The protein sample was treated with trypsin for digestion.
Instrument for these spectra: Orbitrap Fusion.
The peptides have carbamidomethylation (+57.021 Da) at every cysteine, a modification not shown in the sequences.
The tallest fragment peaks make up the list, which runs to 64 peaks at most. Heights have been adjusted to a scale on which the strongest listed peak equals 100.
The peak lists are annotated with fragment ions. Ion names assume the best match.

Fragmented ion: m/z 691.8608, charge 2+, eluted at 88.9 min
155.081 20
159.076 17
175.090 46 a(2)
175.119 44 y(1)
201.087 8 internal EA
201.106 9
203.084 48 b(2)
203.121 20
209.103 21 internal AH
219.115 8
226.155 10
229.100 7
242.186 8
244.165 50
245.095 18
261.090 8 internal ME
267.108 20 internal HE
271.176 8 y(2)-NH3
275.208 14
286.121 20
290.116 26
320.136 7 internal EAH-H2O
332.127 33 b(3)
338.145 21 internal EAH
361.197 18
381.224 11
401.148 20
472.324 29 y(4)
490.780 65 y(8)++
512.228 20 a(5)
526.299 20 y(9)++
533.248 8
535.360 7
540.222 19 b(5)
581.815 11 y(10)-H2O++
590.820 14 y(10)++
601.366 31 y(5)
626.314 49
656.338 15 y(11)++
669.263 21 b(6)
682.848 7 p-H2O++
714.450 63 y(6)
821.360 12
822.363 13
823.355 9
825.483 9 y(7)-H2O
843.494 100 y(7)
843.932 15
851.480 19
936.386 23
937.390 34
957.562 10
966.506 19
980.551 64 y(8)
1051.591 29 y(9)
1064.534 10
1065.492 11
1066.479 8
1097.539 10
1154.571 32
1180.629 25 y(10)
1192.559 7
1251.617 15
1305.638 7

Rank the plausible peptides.
AMEAHEIEALIR [0.99]